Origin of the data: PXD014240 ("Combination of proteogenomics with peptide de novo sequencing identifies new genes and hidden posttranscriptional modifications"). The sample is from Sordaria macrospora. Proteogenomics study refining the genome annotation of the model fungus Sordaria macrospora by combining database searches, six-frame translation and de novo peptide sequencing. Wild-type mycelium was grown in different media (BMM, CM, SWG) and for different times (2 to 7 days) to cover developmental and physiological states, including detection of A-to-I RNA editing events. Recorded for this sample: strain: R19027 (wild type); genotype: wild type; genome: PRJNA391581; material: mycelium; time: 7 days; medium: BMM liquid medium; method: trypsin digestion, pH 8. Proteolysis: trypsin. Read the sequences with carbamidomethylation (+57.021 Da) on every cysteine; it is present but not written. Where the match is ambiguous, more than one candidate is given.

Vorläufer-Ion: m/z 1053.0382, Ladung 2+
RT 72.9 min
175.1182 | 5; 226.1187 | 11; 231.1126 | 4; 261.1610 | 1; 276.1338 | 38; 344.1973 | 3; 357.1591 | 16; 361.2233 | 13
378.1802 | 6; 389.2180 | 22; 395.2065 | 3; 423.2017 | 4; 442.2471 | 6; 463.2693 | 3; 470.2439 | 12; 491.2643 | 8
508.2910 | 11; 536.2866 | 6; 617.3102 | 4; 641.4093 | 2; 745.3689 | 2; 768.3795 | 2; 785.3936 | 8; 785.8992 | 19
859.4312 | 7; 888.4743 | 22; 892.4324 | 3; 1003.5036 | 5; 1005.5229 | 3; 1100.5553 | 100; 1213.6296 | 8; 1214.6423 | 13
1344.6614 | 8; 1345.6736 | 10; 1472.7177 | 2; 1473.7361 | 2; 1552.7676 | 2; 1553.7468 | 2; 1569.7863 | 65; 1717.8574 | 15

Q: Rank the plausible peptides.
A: GAFLFPQMIPDCSPAGLKR (99%)

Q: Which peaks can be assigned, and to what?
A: {"y1": 175.1182, "int PQ": 226.1187, "int FL": 261.1610, "b3": 276.1338, "int PQM": 357.1591, "a4": 361.2233, "b4": 389.2180, "int PQMI": 470.2439, "a5": 508.2910, "b5": 536.2866, "y6": 641.4093, "y14++": 785.3936, "y8": 888.4743, "b8": 892.4324, "y9": 1003.5036, "b9": 1005.5229, "y10": 1100.5553, "y11": 1213.6296, "y12": 1344.6614, "y12 M+1": 1345.6736, "y13": 1472.7177, "y14-NH3": 1552.7676, "y14": 1569.7863}